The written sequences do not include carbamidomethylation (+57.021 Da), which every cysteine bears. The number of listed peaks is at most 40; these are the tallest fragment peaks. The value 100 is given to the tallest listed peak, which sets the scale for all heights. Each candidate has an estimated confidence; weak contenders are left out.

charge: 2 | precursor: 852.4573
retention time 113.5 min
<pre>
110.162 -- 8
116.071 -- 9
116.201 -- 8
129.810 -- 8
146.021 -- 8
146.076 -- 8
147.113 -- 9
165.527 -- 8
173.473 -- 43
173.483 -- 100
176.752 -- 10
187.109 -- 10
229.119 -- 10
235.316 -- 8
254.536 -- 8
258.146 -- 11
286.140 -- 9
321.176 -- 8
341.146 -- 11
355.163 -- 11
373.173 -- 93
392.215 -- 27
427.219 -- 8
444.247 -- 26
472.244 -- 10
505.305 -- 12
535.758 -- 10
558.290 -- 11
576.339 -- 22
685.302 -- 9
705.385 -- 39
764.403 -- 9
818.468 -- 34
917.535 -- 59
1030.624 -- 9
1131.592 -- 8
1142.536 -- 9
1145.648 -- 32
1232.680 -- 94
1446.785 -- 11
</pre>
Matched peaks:
147.11 y1+
187.11 internal VS
229.12 internal LD
258.15 b3+
286.14 internal GLD
321.18 y3+
355.16 b4-H2O+
373.17 b4+
392.22 y4+
444.25 a5+
472.24 b5+
505.31 y5+
576.34 y6+
705.39 y7+
818.47 y8+
917.54 y9+
1030.62 y10+
1145.65 y11+
1232.68 y12+
1446.79 y14+
Rank 1: SGLDVSDIVLEALASSK
Probability correct: 99%
Modifications: none; Formula: C73H126N18O28; Calculated mass: 1702.8989 Da; Precursor mass error: +0.7 ppm; Bond coverage: 13 of 16; Protein's organism: Nitratidesulfovibrio vulgaris; Measured neutral mass: 1702.900 Da

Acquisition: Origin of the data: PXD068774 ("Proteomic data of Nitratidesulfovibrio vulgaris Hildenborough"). Taxonomy: Nitratidesulfovibrio vulgaris str. Hildenborough. The sample: strain: Hildenborough DSM 644; material: whole cell pellet; treatment: no sulfamethoxazole; dose: 0 µM; medium: hydrogen, acetate, sulfate; time: day 31, late stationary phase; extract: tryptic digest of crude extract. The peptides result from digestion with trypsin. The instrument was Orbitrap Fusion, and the fragmentation method was HCD.